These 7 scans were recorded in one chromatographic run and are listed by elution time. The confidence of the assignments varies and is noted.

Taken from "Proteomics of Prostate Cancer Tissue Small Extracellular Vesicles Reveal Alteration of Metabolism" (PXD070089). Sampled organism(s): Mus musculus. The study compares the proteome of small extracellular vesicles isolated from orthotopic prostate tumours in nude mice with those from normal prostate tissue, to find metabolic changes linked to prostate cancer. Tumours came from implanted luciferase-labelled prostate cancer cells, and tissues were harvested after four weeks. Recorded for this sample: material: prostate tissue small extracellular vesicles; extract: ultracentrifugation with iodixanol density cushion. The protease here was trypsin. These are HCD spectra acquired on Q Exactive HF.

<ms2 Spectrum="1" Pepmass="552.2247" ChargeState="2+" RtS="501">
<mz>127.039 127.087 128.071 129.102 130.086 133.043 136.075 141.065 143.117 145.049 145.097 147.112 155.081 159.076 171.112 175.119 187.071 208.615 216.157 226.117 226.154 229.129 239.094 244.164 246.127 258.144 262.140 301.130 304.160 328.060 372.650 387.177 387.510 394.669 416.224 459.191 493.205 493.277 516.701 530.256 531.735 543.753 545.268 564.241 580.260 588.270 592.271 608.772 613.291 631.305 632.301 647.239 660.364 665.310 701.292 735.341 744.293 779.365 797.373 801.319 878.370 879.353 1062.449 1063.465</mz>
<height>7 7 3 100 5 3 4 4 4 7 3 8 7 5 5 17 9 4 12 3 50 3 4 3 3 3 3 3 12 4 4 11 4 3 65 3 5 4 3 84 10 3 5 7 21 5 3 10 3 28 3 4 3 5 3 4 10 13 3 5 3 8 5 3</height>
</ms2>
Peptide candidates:
  ADESHAGC(cam)EK | strong
Bonds covered: 6 of 9
Peak labels: y1 = 147.112, y4 = 493.205, y5 = 564.241, y7++ = 394.669, y8++ = 459.191, y9++ = 516.701, b2 = 187.071, y1-H2O = 129.102, y1-NH3 = 130.086, y2-H2O = 258.144, a2 = 159.076, immonium C(cam) = 133.043

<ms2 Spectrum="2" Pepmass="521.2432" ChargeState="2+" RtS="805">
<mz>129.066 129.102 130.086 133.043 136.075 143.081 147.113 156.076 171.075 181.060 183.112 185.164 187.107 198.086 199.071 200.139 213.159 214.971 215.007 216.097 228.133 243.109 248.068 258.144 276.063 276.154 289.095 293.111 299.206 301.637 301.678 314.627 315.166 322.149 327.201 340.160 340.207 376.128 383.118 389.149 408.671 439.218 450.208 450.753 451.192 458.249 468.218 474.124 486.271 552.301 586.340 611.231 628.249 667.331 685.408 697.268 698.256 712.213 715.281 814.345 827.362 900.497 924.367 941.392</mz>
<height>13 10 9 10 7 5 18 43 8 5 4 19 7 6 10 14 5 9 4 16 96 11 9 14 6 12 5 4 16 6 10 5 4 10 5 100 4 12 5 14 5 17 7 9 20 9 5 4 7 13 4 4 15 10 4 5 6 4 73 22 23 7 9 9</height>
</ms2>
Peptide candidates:
  GGLVSC(cam)QPSH | very strong
Bonds covered: 7 of 9
Peak labels: y1 = 156.076, y2 = 243.109, y3 = 340.160, y4 = 468.218, y5 = 628.249, y5++ = 314.627, y6 = 715.281, y7 = 814.345, b3 = 228.133, b4 = 327.201, y3-H2O = 322.149, y4-H2O = 450.208, y4-NH3 = 451.192, y6-H2O = 697.268, y6-NH3 = 698.256, a3 = 200.139, a4 = 299.206, int LV-CO = 185.164, int VS = 187.107, int LV = 213.159, int SC(cam) = 248.068, int C(cam)Q = 289.095, int SC(cam)Q = 376.128, immonium C(cam) = 133.043

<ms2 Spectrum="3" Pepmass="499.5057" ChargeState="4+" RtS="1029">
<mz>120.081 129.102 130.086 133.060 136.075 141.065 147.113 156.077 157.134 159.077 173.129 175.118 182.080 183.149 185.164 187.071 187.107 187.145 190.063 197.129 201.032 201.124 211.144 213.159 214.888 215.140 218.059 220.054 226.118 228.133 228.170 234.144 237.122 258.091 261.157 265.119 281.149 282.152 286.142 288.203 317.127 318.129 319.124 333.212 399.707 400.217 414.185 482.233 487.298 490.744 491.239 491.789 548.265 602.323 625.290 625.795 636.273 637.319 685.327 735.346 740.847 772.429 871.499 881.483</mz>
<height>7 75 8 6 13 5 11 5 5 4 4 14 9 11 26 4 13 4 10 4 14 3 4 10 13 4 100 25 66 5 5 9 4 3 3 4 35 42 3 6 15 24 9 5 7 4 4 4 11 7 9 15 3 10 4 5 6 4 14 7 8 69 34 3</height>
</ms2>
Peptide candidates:
  VLADVQPC(cam)H(cam)DNDKIVSK | very weak
  VLADVQPC(cam)HDND(cam)KIVSK | very weak
  VLADVQPC(cam)HD(cam)NDKIVSK | very weak
Peak labels (best match): y1 = 147.113, y2 = 234.144, y3 = 333.212, y11++ = 685.327, b2 = 213.159, y1-H2O = 129.102, y1-NH3 = 130.086, y4-NH3++ = 215.140, y12-NH3++ = 740.847, a2 = 185.164

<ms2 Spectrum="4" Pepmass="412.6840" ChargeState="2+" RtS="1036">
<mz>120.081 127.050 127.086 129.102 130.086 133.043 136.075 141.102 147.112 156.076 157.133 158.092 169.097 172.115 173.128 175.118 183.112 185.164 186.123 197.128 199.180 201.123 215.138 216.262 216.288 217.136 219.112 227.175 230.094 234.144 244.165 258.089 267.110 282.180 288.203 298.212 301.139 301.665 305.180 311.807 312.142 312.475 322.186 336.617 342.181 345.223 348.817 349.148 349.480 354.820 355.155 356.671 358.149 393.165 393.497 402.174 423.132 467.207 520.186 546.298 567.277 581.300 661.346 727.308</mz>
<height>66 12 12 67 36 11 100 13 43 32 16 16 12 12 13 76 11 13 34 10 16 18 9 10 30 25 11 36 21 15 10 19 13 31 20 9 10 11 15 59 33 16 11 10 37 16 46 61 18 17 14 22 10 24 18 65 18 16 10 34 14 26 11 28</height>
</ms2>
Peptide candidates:
  PC(cam)FDASK | strong
Bonds covered: 5 of 6
Peak labels: y1 = 147.112, y2 = 234.144, y3 = 305.180, y5 = 567.277, y6 = 727.308, b2 = 258.089, b4 = 520.186, y1-H2O = 129.102, y1-NH3 = 130.086, y6-H2O++ = 355.155, a2 = 230.094, immonium F = 120.081, immonium C(cam) = 133.043

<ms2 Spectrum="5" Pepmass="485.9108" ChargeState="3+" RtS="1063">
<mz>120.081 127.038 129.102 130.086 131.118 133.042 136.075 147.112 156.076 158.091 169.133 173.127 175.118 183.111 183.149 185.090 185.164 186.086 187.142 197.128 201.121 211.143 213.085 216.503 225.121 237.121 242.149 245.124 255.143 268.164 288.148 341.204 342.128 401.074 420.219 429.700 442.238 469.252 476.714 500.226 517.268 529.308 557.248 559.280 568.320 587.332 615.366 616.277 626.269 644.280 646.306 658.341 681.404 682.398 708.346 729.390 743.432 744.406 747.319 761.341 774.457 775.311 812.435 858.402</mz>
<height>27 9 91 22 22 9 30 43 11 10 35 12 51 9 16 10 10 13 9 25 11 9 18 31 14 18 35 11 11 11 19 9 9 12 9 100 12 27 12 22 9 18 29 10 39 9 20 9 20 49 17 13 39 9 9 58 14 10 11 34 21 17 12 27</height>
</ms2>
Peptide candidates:
  RMPDGSMLVH(cam)QK | moderate
Peak labels: y1 = 147.112, y3 = 469.252, y4 = 568.320, y5 = 681.404, y5++ = 341.204, y6 = 812.435, b2 = 288.148, b4 = 500.226, b5 = 557.248, b6 = 644.280, b7 = 775.311, y1-H2O = 129.102, y1-NH3 = 130.086, b6-H2O = 626.269, b11-H2O++ = 646.306

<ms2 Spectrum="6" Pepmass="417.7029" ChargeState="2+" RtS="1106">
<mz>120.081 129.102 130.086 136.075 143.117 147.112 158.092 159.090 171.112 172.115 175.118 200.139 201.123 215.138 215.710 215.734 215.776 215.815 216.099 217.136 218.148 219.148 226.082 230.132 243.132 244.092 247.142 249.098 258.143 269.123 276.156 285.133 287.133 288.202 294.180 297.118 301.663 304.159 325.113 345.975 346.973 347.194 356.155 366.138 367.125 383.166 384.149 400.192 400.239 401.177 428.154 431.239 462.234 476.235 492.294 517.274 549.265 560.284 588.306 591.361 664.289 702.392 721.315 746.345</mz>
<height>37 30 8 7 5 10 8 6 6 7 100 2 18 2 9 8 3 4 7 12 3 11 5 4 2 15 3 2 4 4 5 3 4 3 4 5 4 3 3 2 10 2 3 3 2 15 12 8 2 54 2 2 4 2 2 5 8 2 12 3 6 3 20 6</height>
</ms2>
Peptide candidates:
  LGDSWEK | moderate
  IGDSWEK | very weak
Peak labels (best match): y1 = 147.112, y2 = 276.156, y3 = 462.234, y4 = 549.265, y5 = 664.289, y6 = 721.315, b2 = 171.112, y1-H2O = 129.102, y1-NH3 = 130.086, a2 = 143.117, a3 = 258.143, immonium W = 159.090

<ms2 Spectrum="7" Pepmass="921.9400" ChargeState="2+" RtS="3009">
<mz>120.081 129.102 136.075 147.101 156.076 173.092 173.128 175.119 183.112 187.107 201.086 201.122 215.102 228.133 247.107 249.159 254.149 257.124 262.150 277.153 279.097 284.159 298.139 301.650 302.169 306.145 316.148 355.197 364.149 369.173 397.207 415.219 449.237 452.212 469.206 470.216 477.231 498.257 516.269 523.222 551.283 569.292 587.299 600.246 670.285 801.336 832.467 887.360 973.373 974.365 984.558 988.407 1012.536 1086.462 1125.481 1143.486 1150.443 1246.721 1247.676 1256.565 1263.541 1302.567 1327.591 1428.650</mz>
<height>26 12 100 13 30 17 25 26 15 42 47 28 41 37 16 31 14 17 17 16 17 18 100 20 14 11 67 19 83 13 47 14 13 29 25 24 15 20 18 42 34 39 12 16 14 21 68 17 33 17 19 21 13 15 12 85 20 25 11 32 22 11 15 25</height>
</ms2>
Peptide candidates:
  DVTVTAIGIGDMFHETH | very strong
Bonds covered: 13 of 16
Peak labels: y1 = 156.076, y2 = 257.124, y4 = 523.222, y5 = 670.285, y6 = 801.336, y8 = 973.373, y9 = 1086.462, y10 = 1143.486, y11 = 1256.565, y12 = 1327.591, y13 = 1428.650, b2 = 215.102, b3 = 316.148, b4 = 415.219, b5 = 516.269, b6 = 587.299, y10-H2O = 1125.481, b3-H2O = 298.139, b4-H2O = 397.207, b5-H2O = 498.257, b6-H2O = 569.292, a2 = 187.107, int TA = 173.092, int VT-CO = 173.128, int VT-H2O = 183.112, int VT = 201.122, int GIG = 228.133, int TVT-H2O = 284.159, int TVT = 302.169, immonium F = 120.081